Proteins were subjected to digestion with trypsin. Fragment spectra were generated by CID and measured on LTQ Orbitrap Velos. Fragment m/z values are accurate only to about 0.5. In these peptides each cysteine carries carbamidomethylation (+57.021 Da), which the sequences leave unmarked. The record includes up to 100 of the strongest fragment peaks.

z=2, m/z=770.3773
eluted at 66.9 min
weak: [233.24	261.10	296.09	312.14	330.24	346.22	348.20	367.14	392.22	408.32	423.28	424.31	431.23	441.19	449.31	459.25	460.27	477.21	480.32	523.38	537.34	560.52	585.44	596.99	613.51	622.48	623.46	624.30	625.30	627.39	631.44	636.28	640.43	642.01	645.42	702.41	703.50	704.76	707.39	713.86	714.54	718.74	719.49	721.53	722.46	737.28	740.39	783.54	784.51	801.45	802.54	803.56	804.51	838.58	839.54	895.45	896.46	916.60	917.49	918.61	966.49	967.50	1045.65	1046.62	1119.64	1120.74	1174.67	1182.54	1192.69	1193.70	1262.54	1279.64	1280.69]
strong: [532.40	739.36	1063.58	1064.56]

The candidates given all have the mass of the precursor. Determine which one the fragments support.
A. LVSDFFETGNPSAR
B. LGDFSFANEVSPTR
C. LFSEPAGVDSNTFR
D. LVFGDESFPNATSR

Best fit: C

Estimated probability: 99%
Peak identities:
- y3, 423.28
- y4, 537.34
- y5, 624.30
- y6, 739.36
- y8, 895.45
- y9, 966.49
- y10, 1063.58
- y10++, 532.40
- y11, 1192.69
- y11++, 596.99
- y12, 1279.64
- y12++, 640.43
- y13++, 713.86
- b2, 261.10
- b3, 348.20
- b4, 477.21
- b6, 645.42
- b7, 702.41
- b8, 801.45
- b9, 916.60
- b3-H2O, 330.24
- b4-H2O, 459.25
- b6-H2O, 627.39
- b8-H2O, 783.54
- a2, 233.24
- y5 iso1, 625.30
- y6 iso1, 740.39
- b8-H2O iso1, 784.51
- y8 iso1, 896.46
- y9 iso1, 967.50
- y10 iso1, 1064.56
- y11 iso1, 1193.70
- y12 iso1, 1280.69